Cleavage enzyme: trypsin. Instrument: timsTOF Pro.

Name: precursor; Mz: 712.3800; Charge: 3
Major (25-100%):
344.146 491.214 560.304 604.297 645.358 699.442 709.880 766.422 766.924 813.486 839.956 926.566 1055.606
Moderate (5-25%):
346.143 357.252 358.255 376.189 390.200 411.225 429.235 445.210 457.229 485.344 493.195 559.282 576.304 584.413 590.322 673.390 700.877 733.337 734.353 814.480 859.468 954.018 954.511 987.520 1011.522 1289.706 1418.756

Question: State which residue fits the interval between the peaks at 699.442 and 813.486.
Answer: Here the gap is 114.044, a match for asparagine (N) with its residue mass of 114.043.

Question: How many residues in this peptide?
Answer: It contains 18 residues.

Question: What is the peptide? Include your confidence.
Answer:
1. LDDLFLESFEINDVKPLK (near certain, 99%)

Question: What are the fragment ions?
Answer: y(3) (357.252), y(4) (485.344), y(5) (584.413), y(6) (699.442), y(7) (813.486), y(8) (926.566), y(9) (1055.606), y(11) (1289.706), y(11)++ (645.358), y(12) (1418.756), y(12)++ (709.880), y(13)++ (766.422), y(14)++ (839.956), y(16)++ (954.018), y(17)++ (1011.522), b(3) (344.146), b(4) (457.229), b(5) (604.297), y(12)-H2O++ (700.877), a(4) (429.235), a(5) (576.304), DLF internal (376.189), FLE internal (390.200), DDLF internal (491.214), ESFE internal (493.195), y(13)++ 13C (766.924), y(16)++ 13C (954.511)